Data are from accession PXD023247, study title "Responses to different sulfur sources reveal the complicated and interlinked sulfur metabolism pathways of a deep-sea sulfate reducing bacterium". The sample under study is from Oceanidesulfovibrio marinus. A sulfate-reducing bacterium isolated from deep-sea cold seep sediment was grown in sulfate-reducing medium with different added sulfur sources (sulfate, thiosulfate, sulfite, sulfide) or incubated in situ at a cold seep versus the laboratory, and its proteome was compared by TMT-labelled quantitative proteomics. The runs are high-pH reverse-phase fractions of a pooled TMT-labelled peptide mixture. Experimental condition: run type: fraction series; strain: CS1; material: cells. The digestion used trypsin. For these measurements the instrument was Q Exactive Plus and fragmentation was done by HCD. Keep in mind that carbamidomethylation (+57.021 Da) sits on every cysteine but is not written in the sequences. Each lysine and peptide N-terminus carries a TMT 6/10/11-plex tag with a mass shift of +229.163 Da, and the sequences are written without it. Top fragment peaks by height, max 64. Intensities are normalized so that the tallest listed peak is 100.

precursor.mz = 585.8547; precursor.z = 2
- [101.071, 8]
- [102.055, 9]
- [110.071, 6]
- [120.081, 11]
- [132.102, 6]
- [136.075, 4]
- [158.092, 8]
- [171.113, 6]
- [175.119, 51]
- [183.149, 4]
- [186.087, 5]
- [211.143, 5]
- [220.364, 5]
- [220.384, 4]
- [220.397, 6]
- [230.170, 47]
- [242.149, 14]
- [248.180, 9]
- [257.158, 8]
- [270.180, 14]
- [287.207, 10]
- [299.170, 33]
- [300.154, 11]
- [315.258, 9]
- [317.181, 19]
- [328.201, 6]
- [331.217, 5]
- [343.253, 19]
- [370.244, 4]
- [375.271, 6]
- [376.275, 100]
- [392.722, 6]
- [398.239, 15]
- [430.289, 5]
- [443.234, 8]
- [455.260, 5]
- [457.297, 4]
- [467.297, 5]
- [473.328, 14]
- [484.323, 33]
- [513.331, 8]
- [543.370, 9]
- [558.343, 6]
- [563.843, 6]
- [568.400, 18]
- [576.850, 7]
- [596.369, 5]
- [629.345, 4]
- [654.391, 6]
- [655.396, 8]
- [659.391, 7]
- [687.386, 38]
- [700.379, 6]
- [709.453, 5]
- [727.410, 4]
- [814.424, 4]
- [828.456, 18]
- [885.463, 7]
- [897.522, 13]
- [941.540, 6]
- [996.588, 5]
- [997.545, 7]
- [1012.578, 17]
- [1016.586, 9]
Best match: LTGGEPLVR (prob. 0.99)
Mods: only the fixed ones
Explained intensity: 40%
Bond coverage: 6 of 8
Protein's organism: Oceanidesulfovibrio marinus
Observed mass: 1169.695 Da
Assignments: Imm-E (102.055), y1-NH3 (158.092), y1 (175.119), cleaved tag (230.170), y2-NH3 (257.158), a1 (315.258), b1 (343.253), y3-NH3 (370.244), y4-NH3 (467.297), a3 (473.328), y4 (484.323), b4 (558.343), parent-H2O²⁺ (576.850), a5 (659.391), b5 (687.386), y7 (727.410), y8 (828.456), b7 (897.522), b8 (996.588)
Probable co-eluting peptide: VADGGANAVLM(ox)HK, charge 3, m/z 586.33; its peaks: y1 (376.275), y2 (513.331), b5 (629.345), b6 (700.379), b7 (814.424), b8 (885.463)